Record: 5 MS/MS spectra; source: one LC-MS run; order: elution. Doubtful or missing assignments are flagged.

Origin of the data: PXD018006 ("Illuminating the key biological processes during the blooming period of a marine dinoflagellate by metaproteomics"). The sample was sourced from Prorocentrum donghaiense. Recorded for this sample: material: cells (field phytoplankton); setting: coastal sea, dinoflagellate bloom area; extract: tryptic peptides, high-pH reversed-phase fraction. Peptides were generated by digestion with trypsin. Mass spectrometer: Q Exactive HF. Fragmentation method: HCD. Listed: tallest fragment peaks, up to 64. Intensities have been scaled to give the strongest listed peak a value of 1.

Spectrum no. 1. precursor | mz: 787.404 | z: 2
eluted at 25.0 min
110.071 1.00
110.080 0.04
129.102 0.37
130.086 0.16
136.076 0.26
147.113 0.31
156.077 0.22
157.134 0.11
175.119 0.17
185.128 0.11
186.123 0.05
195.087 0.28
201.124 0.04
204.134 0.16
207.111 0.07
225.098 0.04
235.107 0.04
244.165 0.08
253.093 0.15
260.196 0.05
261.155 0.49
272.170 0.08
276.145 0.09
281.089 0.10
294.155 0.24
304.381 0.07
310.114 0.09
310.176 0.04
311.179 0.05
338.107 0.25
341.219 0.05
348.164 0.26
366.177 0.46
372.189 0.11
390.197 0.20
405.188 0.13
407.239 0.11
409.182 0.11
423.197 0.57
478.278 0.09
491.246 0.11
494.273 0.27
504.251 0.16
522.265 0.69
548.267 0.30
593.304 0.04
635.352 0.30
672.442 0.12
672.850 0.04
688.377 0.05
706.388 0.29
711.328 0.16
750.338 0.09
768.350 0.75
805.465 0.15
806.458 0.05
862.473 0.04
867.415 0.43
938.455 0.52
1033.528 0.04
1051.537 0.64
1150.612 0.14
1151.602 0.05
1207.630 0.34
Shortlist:
  LDHGVLAVGYGTEGGK with an M+1 precursor (prob. 99%)
Theoretical neutral mass: 1571.7944 Da
Bonds covered: 14 of 15
From protein: Cysteine protease (PCOR1329_LOCUS38150, A0ABN9TEK6)
Position in protein: 273-288
What each peak is:
110.071 1.00 (immonium H)
110.080 0.04 (unassigned)
129.102 0.37 (y1-H2O)
130.086 0.16 (y1-NH3)
136.076 0.26 (immonium Y)
147.113 0.31 (y1)
156.077 0.22 (unassigned)
157.134 0.11 (int(LA-CO))
175.119 0.17 (unassigned)
185.128 0.11 (int(LA))
186.123 0.05 (y2-H2O)
195.087 0.28 (int(HG))
201.124 0.04 (a2)
204.134 0.16 (y2)
207.111 0.07 (unassigned)
225.098 0.04 (int(DH-CO))
235.107 0.04 (unassigned)
244.165 0.08 (unassigned)
253.093 0.15 (int(DH))
260.196 0.05 (unassigned)
261.155 0.49 (y3)
272.170 0.08 (unassigned)
276.145 0.09 (unassigned)
281.089 0.10 (unassigned)
294.155 0.24 (int(HGV))
304.381 0.07 (unassigned)
310.114 0.09 (int(DHG))
310.176 0.04 (unassigned)
311.179 0.05 (unassigned)
338.107 0.25 (unassigned)
341.219 0.05 (int(GVLA))
348.164 0.26 (b3-H2O)
366.177 0.46 (b3)
372.189 0.11 (y4-H2O)
390.197 0.20 (y4)
405.188 0.13 (b4-H2O)
407.239 0.11 (int(HGVL))
409.182 0.11 (int(DHGV))
423.197 0.57 (b4)
478.278 0.09 (unassigned)
491.246 0.11 (y5)
494.273 0.27 (a5)
504.251 0.16 (b5-H2O)
522.265 0.69 (b5)
548.267 0.30 (y6)
593.304 0.04 (unassigned)
635.352 0.30 (b6)
672.442 0.12 (unassigned)
672.850 0.04 (y14++)
688.377 0.05 (b7-H2O)
706.388 0.29 (b7)
711.328 0.16 (y7)
750.338 0.09 (y8-H2O)
768.350 0.75 (y8)
805.465 0.15 (unassigned)
806.458 0.05 (unassigned)
862.473 0.04 (b9)
867.415 0.43 (y9)
938.455 0.52 (y10)
1033.528 0.04 (y11-H2O)
1051.537 0.64 (y11)
1150.612 0.14 (y12)
1151.602 0.05 (unassigned)
1207.630 0.34 (y13)

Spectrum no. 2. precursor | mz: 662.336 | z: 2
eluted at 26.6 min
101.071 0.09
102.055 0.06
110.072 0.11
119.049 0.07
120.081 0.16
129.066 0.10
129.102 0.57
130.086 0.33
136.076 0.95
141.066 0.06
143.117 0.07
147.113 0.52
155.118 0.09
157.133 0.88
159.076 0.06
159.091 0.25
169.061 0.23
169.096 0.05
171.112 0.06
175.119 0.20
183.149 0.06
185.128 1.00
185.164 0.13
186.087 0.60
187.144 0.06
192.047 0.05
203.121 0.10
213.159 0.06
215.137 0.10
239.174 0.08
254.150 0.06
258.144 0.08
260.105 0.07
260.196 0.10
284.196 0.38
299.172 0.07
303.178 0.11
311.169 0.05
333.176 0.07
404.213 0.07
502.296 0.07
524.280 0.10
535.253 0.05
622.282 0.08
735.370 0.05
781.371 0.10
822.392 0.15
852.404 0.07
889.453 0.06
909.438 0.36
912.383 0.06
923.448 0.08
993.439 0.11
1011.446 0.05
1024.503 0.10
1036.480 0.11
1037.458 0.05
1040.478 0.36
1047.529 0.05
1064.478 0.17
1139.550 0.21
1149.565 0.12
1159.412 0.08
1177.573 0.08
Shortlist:
  AIVMGAAADGNALK and a sodium ion in place of a proton (+21.982 Da), position not fixed by the fragments (prob. 90%)
From protein: Peridinin-chlorophyll a-binding protein (PCP, A0A2U8YM09)
Position in protein: 263-276
What each peak is:
101.071 0.09 (int(GA-CO))
102.055 0.06 (unassigned)
110.072 0.11 (unassigned)
119.049 0.07 (unassigned)
120.081 0.16 (unassigned)
129.066 0.10 (int(GA))
129.102 0.57 (y1-H2O)
130.086 0.33 (y1-NH3)
136.076 0.95 (unassigned)
141.066 0.06 (unassigned)
143.117 0.07 (unassigned)
147.113 0.52 (y1)
155.118 0.09 (unassigned)
157.133 0.88 (a2)
159.076 0.06 (unassigned)
159.091 0.25 (unassigned)
169.061 0.23 (unassigned)
169.096 0.05 (unassigned)
171.112 0.06 (unassigned)
175.119 0.20 (unassigned)
183.149 0.06 (unassigned)
185.128 1.00 (b2)
185.164 0.13 (int(IV-CO))
186.087 0.60 (int(NA))
187.144 0.06 (unassigned)
192.047 0.05 (unassigned)
203.121 0.10 (unassigned)
213.159 0.06 (int(IV))
215.137 0.10 (unassigned)
239.174 0.08 (unassigned)
254.150 0.06 (unassigned)
258.144 0.08 (unassigned)
260.105 0.07 (int(MGA))
260.196 0.10 (y2)
284.196 0.38 (b3)
299.172 0.07 (int(NAL))
303.178 0.11 (unassigned)
311.169 0.05 (unassigned)
333.176 0.07 (unassigned)
404.213 0.07 (unassigned)
502.296 0.07 (y5)
524.280 0.10 (unassigned)
535.253 0.05 (unassigned)
622.282 0.08 (y6-NH3)
735.370 0.05 (unassigned)
781.371 0.10 (y8)
822.392 0.15 (unassigned)
852.404 0.07 (unassigned)
889.453 0.06 (unassigned)
909.438 0.36 (y10)
912.383 0.06 (unassigned)
923.448 0.08 (unassigned)
993.439 0.11 (b11)
1011.446 0.05 (unassigned)
1024.503 0.10 (unassigned)
1036.480 0.11 (a12)
1037.458 0.05 (unassigned)
1040.478 0.36 (y11)
1047.529 0.05 (unassigned)
1064.478 0.17 (b12)
1139.550 0.21 (y12)
1149.565 0.12 (a13)
1159.412 0.08 (unassigned)
1177.573 0.08 (b13)

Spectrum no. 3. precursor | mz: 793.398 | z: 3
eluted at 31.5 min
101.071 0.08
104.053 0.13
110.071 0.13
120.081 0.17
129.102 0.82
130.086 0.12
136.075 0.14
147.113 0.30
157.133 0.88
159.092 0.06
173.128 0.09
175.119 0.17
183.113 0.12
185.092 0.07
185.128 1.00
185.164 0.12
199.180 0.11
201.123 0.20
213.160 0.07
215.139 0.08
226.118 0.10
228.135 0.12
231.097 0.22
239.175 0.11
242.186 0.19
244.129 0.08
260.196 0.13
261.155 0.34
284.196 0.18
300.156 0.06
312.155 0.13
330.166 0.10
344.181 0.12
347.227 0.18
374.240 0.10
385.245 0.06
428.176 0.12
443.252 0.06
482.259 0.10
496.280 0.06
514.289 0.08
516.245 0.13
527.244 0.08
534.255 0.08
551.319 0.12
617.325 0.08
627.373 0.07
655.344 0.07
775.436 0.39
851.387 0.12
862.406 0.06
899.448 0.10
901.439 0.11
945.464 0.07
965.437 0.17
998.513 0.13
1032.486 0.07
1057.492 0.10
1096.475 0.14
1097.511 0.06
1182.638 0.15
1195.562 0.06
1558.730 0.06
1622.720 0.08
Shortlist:
  ALVTELKPSQDVMNSM[+15.9949]NEINK with an M+1 precursor (prob. 99%)
Theoretical neutral mass: 2376.1665 Da
Bonds covered: 14 of 20
What each peak is:
101.071 0.08 (immonium Q)
104.053 0.13 (immonium M)
110.071 0.13 (unassigned)
120.081 0.17 (unassigned)
129.102 0.82 (y1-H2O)
130.086 0.12 (y1-NH3)
136.075 0.14 (unassigned)
147.113 0.30 (y1)
157.133 0.88 (a2)
159.092 0.06 (unassigned)
173.128 0.09 (int(VT-CO))
175.119 0.17 (unassigned)
183.113 0.12 (int(VT-H2O))
185.092 0.07 (int(PS))
185.128 1.00 (b2)
185.164 0.12 (int(LV-CO))
199.180 0.11 (unassigned)
201.123 0.20 (int(VT))
213.160 0.07 (int(LV))
215.139 0.08 (unassigned)
226.118 0.10 (unassigned)
228.135 0.12 (int(IN))
231.097 0.22 (int(TE))
239.175 0.11 (unassigned)
242.186 0.19 (int(LK))
244.129 0.08 (y2-NH3)
260.196 0.13 (unassigned)
261.155 0.34 (y2)
284.196 0.18 (b3)
300.156 0.06 (y5-H2O++)
312.155 0.13 (int(VTE-H2O))
330.166 0.10 (int(VTE))
344.181 0.12 (int(TEL))
347.227 0.18 (unassigned)
374.240 0.10 (y3)
385.245 0.06 (b4)
428.176 0.12 (int(PSQD))
443.252 0.06 (int(LVTE))
482.259 0.10 (unassigned)
496.280 0.06 (b5-H2O)
514.289 0.08 (b5)
516.245 0.13 (unassigned)
527.244 0.08 (int(PSQDV))
534.255 0.08 (unassigned)
551.319 0.12 (unassigned)
617.325 0.08 (y5)
627.373 0.07 (b6)
655.344 0.07 (unassigned)
775.436 0.39 (unassigned)
851.387 0.12 (y7)
862.406 0.06 (unassigned)
899.448 0.10 (unassigned)
901.439 0.11 (y8-CH4SO)
945.464 0.07 (unassigned)
965.437 0.17 (y8)
998.513 0.13 (unassigned)
1032.486 0.07 (y9-CH4SO)
1057.492 0.10 (unassigned)
1096.475 0.14 (y9)
1097.511 0.06 (unassigned)
1182.638 0.15 (b11)
1195.562 0.06 (y10)
1558.730 0.06 (unassigned)
1622.720 0.08 (y14)

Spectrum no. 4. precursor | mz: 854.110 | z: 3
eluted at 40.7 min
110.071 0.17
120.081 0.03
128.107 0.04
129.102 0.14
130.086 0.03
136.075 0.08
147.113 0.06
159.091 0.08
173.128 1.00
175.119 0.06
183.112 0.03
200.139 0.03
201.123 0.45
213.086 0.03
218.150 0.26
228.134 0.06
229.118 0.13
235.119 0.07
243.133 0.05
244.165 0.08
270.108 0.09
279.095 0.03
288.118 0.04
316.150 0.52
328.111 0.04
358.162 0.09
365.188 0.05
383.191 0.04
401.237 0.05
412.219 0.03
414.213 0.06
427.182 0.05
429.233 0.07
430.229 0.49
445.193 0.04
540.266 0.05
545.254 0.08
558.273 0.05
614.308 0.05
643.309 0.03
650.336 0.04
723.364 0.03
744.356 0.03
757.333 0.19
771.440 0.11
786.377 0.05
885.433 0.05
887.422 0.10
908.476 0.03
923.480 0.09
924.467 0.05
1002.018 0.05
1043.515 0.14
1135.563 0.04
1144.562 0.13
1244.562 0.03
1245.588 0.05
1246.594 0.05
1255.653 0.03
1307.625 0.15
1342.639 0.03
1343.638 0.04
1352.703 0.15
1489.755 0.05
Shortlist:
  SIDLEWVQVHPTGLVKPDDPDAK with an M+1 precursor (prob. 98%)
Theoretical neutral mass: 2558.3017 Da
Bonds covered: 14 of 22
What each peak is:
110.071 0.17 (immonium H)
120.081 0.03 (unassigned)
128.107 0.04 (unassigned)
129.102 0.14 (y1-H2O)
130.086 0.03 (y1-NH3)
136.075 0.08 (unassigned)
147.113 0.06 (y1)
159.091 0.08 (immonium W)
173.128 1.00 (a2)
175.119 0.06 (unassigned)
183.112 0.03 (b2-H2O)
200.139 0.03 (y2-H2O)
201.123 0.45 (b2)
213.086 0.03 (int(PD))
218.150 0.26 (y2)
228.134 0.06 (int(VQ))
229.118 0.13 (int(ID))
235.119 0.07 (int(HP))
243.133 0.05 (int(LE))
244.165 0.08 (unassigned)
270.108 0.09 (unassigned)
279.095 0.03 (unassigned)
288.118 0.04 (unassigned)
316.150 0.52 (b3)
328.111 0.04 (int(PDD))
358.162 0.09 (int(DLE))
365.188 0.05 (unassigned)
383.191 0.04 (unassigned)
401.237 0.05 (a4)
412.219 0.03 (y4-H2O)
414.213 0.06 (int(WVQ))
427.182 0.05 (unassigned)
429.233 0.07 (b4)
430.229 0.49 (y4)
445.193 0.04 (unassigned)
540.266 0.05 (b5-H2O)
545.254 0.08 (y5)
558.273 0.05 (b5)
614.308 0.05 (unassigned)
643.309 0.03 (unassigned)
650.336 0.04 (unassigned)
723.364 0.03 (b13-NH3++)
744.356 0.03 (b6)
757.333 0.19 (y7)
771.440 0.11 (unassigned)
786.377 0.05 (unassigned)
885.433 0.05 (y8)
887.422 0.10 (unassigned)
908.476 0.03 (y17++)
923.480 0.09 (unassigned)
924.467 0.05 (unassigned)
1002.018 0.05 (unassigned)
1043.515 0.14 (unassigned)
1135.563 0.04 (unassigned)
1144.562 0.13 (unassigned)
1244.562 0.03 (unassigned)
1245.588 0.05 (unassigned)
1246.594 0.05 (unassigned)
1255.653 0.03 (y12)
1307.625 0.15 (unassigned)
1342.639 0.03 (unassigned)
1343.638 0.04 (unassigned)
1352.703 0.15 (y13)
1489.755 0.05 (y14)

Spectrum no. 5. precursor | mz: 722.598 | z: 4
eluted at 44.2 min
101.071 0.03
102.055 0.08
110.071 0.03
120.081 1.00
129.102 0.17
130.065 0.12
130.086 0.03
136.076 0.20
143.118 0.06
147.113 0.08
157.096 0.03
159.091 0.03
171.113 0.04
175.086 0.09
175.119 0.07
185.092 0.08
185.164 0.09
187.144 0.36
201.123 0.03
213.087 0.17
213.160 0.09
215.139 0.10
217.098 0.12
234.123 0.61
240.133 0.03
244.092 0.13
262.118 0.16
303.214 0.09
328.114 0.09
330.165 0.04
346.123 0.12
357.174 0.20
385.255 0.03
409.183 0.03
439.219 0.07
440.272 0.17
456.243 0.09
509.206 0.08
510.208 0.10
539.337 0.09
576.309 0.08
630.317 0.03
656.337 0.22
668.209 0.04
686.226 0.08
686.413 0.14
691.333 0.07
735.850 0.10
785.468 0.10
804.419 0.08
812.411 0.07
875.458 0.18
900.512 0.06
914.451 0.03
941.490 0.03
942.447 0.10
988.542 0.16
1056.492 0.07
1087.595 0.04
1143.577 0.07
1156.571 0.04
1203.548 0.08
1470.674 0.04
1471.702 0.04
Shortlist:
  NFFED[+14.0157]KGFGFITPDDGGEDVFVHRK (prob. 40%)
  NFFE[+14.0157]DKGFGFITPDDGGEDVFVHRK (prob. 25%)
  NFFEDK[+14.0157]GFGFITPDDGGEDVFVHRK (prob. 20%)
The fragments leave the site open.
From protein: CSD domain-containing protein (PCOR1329_LOCUS58129, A0ABN9VIT5)
Position in protein: 8-32
What each peak is for the first candidate:
101.071 0.03 (unassigned)
102.055 0.08 (immonium E)
110.071 0.03 (immonium H)
120.081 1.00 (immonium F)
129.102 0.17 (y1-H2O)
130.065 0.12 (unassigned)
130.086 0.03 (y1-NH3)
136.076 0.20 (unassigned)
143.118 0.06 (unassigned)
147.113 0.08 (y1)
157.096 0.03 (unassigned)
159.091 0.03 (unassigned)
171.113 0.04 (unassigned)
175.086 0.09 (unassigned)
175.119 0.07 (unassigned)
185.092 0.08 (int(PD-CO))
185.164 0.09 (unassigned)
187.144 0.36 (int(IT-CO))
201.123 0.03 (unassigned)
213.087 0.17 (int(PD))
213.160 0.09 (unassigned)
215.139 0.10 (int(IT))
217.098 0.12 (unassigned)
234.123 0.61 (a2)
240.133 0.03 (unassigned)
244.092 0.13 (int(GGE))
262.118 0.16 (b2)
303.214 0.09 (y2)
328.114 0.09 (int(PDD))
330.165 0.04 (unassigned)
346.123 0.12 (unassigned)
357.174 0.20 (unassigned)
385.255 0.03 (unassigned)
409.183 0.03 (b3)
439.219 0.07 (unassigned)
440.272 0.17 (y3)
456.243 0.09 (unassigned)
509.206 0.08 (unassigned)
510.208 0.10 (unassigned)
539.337 0.09 (y4)
576.309 0.08 (unassigned)
630.317 0.03 (y17+++)
656.337 0.22 (unassigned)
668.209 0.04 (unassigned)
686.226 0.08 (unassigned)
686.413 0.14 (y5)
691.333 0.07 (unassigned)
735.850 0.10 (y13++)
785.468 0.10 (y6)
804.419 0.08 (unassigned)
812.411 0.07 (unassigned)
875.458 0.18 (unassigned)
900.512 0.06 (y7)
914.451 0.03 (unassigned)
941.490 0.03 (unassigned)
942.447 0.10 (unassigned)
988.542 0.16 (unassigned)
1056.492 0.07 (b9)
1087.595 0.04 (unassigned)
1143.577 0.07 (y10)
1156.571 0.04 (unassigned)
1203.548 0.08 (b10)
1470.674 0.04 (y13)
1471.702 0.04 (unassigned)